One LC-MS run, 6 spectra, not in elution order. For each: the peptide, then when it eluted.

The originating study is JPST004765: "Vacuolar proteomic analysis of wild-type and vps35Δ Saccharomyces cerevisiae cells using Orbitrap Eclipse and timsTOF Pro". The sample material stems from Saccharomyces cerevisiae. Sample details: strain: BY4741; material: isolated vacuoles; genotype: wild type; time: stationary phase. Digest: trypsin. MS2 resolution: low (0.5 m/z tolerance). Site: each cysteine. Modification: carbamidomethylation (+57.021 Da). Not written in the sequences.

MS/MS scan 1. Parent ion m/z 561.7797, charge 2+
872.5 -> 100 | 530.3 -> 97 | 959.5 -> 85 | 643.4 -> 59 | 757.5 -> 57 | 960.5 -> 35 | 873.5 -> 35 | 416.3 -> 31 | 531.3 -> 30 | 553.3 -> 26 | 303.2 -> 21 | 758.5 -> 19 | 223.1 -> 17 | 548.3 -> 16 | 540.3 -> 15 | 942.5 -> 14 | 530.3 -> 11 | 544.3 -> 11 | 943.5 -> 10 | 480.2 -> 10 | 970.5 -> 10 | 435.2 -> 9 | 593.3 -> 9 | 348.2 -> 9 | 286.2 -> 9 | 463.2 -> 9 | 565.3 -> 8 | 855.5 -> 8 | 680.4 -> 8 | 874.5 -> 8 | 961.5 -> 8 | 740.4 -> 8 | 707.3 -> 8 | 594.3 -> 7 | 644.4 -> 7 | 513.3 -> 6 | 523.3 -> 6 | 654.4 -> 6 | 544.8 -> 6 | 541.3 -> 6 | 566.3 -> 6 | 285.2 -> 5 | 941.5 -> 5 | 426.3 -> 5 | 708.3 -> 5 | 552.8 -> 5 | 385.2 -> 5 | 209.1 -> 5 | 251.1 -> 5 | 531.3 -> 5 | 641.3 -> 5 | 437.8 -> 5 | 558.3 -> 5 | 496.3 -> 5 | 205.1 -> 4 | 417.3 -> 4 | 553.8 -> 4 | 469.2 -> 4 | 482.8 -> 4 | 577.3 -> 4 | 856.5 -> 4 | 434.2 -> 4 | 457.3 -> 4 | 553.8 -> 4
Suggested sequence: YSDNLNLQR (very high, 99%)
Ion assignments: 223.1 is a2; 251.1 is b2; 285.2 is y2-H2O; 286.2 is y2-NH3; 303.2 is y2; 348.2 is b3-H2O; 416.3 is y3; 417.3 is y3 iso1; 463.2 is b4-NH3; 480.2 is b4; 513.3 is y4-NH3; 530.3 is y4; 531.3 is y4 iso1; 552.8 is precursor-H2O++; 565.3 is a5; 593.3 is b5; 643.4 is y5; 644.4 is y5 iso1; 707.3 is b6; 740.4 is y6-NH3; 757.5 is y6; 758.5 is y6 iso1; 855.5 is y7-NH3; 856.5 is y7-NH3 iso1; 872.5 is y7; 873.5 is y7 iso1; 941.5 is y8-H2O; 942.5 is y8-NH3; 943.5 is y8-NH3 iso1; 959.5 is y8; 960.5 is y8 iso1
RT: 11.3 min

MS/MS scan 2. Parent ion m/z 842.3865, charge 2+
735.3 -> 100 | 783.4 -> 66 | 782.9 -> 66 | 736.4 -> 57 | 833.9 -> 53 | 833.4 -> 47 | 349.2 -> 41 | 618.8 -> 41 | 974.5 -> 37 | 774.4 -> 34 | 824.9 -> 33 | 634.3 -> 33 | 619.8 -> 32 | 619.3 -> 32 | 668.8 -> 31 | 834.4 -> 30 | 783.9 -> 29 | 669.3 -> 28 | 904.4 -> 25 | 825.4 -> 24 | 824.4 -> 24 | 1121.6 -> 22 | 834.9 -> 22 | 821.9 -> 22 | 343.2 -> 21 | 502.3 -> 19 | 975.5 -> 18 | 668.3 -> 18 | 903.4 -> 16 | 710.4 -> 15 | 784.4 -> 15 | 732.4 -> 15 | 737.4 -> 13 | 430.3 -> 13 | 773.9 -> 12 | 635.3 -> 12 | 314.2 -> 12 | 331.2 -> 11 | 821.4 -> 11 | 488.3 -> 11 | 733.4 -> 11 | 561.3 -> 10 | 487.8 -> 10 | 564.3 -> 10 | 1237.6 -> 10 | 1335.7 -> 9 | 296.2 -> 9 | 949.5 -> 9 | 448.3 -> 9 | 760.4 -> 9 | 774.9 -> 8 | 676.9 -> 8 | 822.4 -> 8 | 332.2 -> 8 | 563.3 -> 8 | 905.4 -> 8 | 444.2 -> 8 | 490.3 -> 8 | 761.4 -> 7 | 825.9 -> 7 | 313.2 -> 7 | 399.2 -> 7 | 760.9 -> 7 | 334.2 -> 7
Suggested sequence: DFYHATPAAFDVQTT (very high, 99%)
Ion assignments: 331.2 is y3-H2O; 349.2 is y3; 430.3 is y4-H2O; 448.3 is y4; 487.8 is b9++; 561.3 is b10++; 618.8 is b11++; 634.3 is b5; 635.3 is b5 iso1; 668.3 is b12++; 710.4 is y6; 732.4 is b13++; 735.3 is b6; 736.4 is b6 iso1; 782.9 is b14++; 833.4 is precursor-H2O++; 903.4 is b8; 949.5 is y9; 974.5 is b9; 975.5 is b9 iso1; 1121.6 is y11 or b10; 1335.7 is b12
RT: 18.5 min

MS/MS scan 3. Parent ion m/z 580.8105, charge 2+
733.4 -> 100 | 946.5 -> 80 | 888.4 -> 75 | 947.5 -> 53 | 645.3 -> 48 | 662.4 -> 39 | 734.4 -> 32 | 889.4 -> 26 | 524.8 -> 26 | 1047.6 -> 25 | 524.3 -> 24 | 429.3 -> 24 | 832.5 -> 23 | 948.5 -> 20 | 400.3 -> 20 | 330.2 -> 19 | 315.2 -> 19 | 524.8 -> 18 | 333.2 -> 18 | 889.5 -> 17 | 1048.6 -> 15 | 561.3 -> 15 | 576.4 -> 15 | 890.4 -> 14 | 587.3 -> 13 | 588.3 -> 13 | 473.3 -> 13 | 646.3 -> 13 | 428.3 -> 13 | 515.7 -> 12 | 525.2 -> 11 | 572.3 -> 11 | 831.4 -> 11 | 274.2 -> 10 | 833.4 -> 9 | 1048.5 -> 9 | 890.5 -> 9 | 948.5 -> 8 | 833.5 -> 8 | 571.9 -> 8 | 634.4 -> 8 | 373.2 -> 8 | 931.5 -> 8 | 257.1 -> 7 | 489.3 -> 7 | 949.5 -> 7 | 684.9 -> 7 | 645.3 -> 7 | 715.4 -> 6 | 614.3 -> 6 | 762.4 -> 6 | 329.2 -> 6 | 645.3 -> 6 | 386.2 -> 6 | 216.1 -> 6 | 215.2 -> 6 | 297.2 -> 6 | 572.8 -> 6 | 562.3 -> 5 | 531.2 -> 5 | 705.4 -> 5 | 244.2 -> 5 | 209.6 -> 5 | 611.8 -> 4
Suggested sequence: ITGGVATDIADK (very high, 99%)
Ion assignments: 215.2 is b2; 315.2 is y3-H2O; 329.2 is b4; 333.2 is y3; 400.3 is a5; 428.3 is b5; 429.3 is y4-NH3; 524.3 is y11++; 561.3 is y5; 562.3 is y5 iso1; 571.9 is precursor-H2O++; 645.3 is y6-NH3; 646.3 is y6-NH3 iso1; 662.4 is y6; 733.4 is y7; 734.4 is y7 iso1; 832.5 is y8; 833.4 is y8 iso1; 889.5 is y9; 946.5 is y10; 947.5 is y10 iso1; 1047.6 is y11; 1048.5 is y11 iso1
RT: 11.6 min

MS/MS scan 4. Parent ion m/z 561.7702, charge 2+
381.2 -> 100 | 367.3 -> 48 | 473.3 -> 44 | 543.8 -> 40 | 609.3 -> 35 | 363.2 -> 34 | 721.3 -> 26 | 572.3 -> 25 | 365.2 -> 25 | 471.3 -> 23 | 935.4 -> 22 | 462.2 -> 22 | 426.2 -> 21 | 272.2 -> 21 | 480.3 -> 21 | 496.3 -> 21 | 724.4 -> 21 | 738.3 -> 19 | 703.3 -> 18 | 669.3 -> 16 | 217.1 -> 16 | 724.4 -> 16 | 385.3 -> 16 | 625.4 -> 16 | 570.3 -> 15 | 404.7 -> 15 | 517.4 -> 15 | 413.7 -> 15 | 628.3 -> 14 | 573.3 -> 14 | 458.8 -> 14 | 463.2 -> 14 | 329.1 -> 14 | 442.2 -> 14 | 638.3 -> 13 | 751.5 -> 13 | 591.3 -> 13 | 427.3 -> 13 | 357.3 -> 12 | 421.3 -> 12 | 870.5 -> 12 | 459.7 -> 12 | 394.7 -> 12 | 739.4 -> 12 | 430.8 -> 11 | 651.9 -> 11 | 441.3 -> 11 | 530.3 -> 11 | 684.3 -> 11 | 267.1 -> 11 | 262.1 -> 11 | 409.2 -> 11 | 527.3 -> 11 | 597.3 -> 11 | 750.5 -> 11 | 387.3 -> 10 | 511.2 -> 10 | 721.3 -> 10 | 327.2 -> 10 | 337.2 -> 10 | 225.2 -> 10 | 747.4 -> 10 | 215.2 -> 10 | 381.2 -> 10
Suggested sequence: GLTLEEVNTM[Oxidation] (very high, 99%)
Ion assignments: 267.1 is y2; 272.2 is b3; 357.3 is a4; 363.2 is y3-H2O; 367.3 is b4-H2O; 381.2 is y3; 385.3 is b4; 462.2 is y4-H2O; 480.3 is y4; 496.3 is b5-H2O; 591.3 is y5-H2O; 609.3 is y5; 625.4 is b6-H2O; 721.3 is y6-NH3; 724.4 is b7-H2O; 738.3 is y6; 739.4 is y6 iso1; 935.4 is y8-NH3
RT: 15.6 min

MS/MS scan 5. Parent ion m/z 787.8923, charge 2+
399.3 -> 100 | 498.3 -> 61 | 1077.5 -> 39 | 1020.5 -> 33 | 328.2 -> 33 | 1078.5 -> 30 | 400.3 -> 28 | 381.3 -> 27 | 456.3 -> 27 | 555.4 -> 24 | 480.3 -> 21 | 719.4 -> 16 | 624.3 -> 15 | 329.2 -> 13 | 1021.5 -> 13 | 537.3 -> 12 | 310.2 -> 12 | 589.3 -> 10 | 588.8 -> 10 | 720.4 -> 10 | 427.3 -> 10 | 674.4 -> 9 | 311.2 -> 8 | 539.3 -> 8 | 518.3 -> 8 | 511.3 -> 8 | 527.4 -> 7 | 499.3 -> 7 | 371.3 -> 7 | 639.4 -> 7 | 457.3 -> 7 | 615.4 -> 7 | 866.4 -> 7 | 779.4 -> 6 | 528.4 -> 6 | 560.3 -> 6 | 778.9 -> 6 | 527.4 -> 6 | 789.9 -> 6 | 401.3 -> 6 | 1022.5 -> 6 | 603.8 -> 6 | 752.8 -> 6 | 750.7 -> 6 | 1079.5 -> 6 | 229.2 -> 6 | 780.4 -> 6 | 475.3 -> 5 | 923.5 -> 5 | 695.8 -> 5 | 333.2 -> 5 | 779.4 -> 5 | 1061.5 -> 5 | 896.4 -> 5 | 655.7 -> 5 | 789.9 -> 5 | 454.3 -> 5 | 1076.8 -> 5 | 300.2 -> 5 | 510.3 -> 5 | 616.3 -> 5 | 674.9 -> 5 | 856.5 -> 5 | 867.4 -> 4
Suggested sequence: EVVAVGPGFTDANGNK (very high, 99%)
Ion assignments: 229.2 is b2; 310.2 is b3-H2O; 328.2 is b3; 371.3 is a4; 381.3 is b4-H2O; 399.3 is b4; 400.3 is b4 iso1; 480.3 is b5-H2O; 498.3 is b5; 499.3 is b5 iso1; 527.4 is a6; 537.3 is b6-H2O; 539.3 is y11++; 555.4 is b6; 588.8 is y12++; 624.3 is y13++ or a7; 719.4 is y7; 720.4 is y7 iso1; 778.9 is precursor-H2O++; 856.5 is b9; 866.4 is y8; 867.4 is y8 iso1; 923.5 is y9; 1020.5 is y10; 1021.5 is y10 iso1; 1077.5 is y11; 1078.5 is y11 iso1
RT: 14.5 min

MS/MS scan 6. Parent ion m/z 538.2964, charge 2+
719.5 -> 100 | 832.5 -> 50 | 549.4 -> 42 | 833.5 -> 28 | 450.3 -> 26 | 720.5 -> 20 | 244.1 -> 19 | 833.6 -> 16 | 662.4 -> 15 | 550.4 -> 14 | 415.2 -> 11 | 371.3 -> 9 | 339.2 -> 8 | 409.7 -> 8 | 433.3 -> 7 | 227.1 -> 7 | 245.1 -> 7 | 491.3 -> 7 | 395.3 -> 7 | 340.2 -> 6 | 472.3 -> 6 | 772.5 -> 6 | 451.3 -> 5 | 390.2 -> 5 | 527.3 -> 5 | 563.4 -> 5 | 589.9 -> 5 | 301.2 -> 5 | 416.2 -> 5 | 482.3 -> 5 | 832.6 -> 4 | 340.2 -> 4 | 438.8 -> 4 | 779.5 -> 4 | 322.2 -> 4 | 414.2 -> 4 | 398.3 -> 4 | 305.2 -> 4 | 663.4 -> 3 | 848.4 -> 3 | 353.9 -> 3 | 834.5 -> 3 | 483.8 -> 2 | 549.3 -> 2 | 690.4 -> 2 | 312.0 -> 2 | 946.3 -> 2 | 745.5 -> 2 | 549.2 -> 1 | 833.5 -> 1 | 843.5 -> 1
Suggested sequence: ENIGLSMLAK (high, 90%)
Ion assignments: 227.1 is b2-NH3; 244.1 is b2; 339.2 is b3-H2O; 414.2 is b4; 527.3 is b5; 549.4 is y5; 550.4 is y5 iso1; 662.4 is y6; 663.4 is y6 iso1; 719.5 is y7; 720.5 is y7 iso1; 745.5 is b7; 832.5 is y8
RT: 19.3 min